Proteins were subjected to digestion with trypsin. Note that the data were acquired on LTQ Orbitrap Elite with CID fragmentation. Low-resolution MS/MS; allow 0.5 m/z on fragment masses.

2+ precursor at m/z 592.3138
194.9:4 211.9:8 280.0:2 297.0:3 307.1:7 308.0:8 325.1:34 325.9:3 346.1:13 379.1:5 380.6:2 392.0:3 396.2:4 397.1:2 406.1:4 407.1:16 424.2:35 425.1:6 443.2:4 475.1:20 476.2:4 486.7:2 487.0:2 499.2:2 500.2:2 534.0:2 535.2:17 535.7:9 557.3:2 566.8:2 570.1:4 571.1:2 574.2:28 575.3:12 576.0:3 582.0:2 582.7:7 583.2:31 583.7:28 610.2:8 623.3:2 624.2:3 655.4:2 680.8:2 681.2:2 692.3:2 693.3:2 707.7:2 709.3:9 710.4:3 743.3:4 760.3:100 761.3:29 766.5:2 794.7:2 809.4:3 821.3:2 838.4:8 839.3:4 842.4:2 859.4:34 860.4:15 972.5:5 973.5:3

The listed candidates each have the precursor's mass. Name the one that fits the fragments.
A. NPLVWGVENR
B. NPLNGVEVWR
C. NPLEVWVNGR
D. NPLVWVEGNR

Final answer: D, NPLVWVEGNR. Matched fragment ions of the b and y series: 12 for A, 6 for B, 8 for C and 15 for D.

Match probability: 99%
Assignments: 346.1 is y3; 475.1 is y4; 574.2 is y5; 760.3 is y6; 380.6 is y6(2+); 859.4 is y7; 972.5 is y8; 486.7 is y8(2+); 535.2 is y9(2+); 211.9 is b2; 325.1 is b3; 424.2 is b4; 610.2 is b5; 709.3 is b6; 838.4 is b7; 743.3 is y6-NH3; 307.1 is b3-H2O; 308.0 is b3-NH3; 406.1 is b4-H2O; 407.1 is b4-NH3; 692.3 is b6-NH3; 396.2 is a4; 583.2 is prec-H2O(2+); 425.1 is b4 M+1; 476.2 is y4 M+1; 575.3 is y5 M+1; 710.4 is b6 M+1; 761.3 is y6 M+1; 839.3 is b7 M+1; 860.4 is y7 M+1; 973.5 is y8 M+1